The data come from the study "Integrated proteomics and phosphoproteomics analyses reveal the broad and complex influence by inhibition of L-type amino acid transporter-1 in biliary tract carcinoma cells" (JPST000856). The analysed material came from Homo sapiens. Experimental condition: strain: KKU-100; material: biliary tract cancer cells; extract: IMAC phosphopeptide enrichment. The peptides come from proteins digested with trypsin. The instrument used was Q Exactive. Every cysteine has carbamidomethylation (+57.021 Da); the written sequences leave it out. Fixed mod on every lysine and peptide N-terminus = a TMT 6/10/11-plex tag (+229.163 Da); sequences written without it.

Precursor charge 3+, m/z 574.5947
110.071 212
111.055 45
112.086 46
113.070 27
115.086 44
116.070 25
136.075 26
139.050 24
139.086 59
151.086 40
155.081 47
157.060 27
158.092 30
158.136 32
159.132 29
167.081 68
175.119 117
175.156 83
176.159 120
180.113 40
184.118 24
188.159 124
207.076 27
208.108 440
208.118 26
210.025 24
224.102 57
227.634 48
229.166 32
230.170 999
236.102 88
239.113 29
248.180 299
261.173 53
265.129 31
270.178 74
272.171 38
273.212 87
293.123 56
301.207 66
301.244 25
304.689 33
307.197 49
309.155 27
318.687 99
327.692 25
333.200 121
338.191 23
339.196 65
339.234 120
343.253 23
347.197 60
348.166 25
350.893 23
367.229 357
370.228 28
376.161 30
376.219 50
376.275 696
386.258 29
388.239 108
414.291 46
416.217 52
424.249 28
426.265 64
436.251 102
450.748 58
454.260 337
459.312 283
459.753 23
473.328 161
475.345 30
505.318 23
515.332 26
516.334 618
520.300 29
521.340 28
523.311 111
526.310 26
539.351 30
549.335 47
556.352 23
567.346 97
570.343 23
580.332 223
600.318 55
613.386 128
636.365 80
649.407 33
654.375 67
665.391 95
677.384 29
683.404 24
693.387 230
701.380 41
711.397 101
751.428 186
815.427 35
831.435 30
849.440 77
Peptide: HSLSGS(ph)S(ph)PGM(ox)K (prob. 0.90) / HSLS(ph)GSS(ph)PGM(ox)K (prob. 0.05)
Elemental formula: C60[13C]8H116N16[15N]2O27P2S
Error: -2.3 ppm
Matched intensity: 56%
Protein: Serine/arginine repetitive matrix protein 2 (SRRM2, Q9UQ35)
Protein positions: 1457-1467
Protein's organism: Homo sapiens
Neutral mass: 1720.762 Da
Stretches of unproven order: none
Fragment annotation, assuming the first:
110.071	imm. H
184.118	b1^2
227.634	b2^2
230.170	cleaved tag
307.197	y4-64^2
318.687	b4-18^2
327.692	b4^2
339.196	y4^2
339.234	a1
347.197	b5-18^2
367.229	b1
376.275	y1
426.265	a2
436.251	b2-18
454.260	b2
459.312	y2-64
516.334	y3-64
523.311	y2
539.351	a3
549.335	b3-18
567.346	b3
580.332	y3
613.386	y4-64
636.365	b4-18
654.375	b4
677.384	y4
683.404	a5
693.387	b5-18
711.397	b5